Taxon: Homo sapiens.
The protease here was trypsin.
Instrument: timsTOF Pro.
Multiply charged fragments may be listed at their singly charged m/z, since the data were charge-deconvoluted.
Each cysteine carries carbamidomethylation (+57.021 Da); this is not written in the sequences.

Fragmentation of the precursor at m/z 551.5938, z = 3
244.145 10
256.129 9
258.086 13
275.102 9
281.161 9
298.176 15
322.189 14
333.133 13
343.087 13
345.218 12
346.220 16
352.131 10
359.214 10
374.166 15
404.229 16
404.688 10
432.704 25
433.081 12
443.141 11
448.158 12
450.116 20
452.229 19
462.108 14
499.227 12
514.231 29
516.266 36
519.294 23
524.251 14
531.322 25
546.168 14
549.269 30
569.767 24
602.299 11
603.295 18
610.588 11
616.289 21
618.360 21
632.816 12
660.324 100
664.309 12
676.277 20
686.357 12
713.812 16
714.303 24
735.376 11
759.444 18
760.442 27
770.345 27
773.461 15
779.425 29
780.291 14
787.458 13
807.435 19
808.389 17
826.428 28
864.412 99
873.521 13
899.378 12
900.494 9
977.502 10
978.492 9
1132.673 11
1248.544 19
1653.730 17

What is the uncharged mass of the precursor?
Evaluating 3 × (m/z − 1.00728) gives 1651.760 Da.

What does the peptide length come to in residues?
Residues: 14.

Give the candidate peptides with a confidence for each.
1. LLCQ(deam)CLGFGSGHFR [98%]

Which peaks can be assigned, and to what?
y2 +FR at 322.189, y4 +GH at 516.266, y5 +S at 603.295, y6 +G at 660.324, y8 +GF at 864.412, y8++ at 432.704, y9 +L at 977.502, y12++ +CQ(deam)C at 713.812, y13++ +L at 770.345, b5 at 676.277, y11-H2O at 1248.544, b4-NH3 at 499.227, a3 at 359.214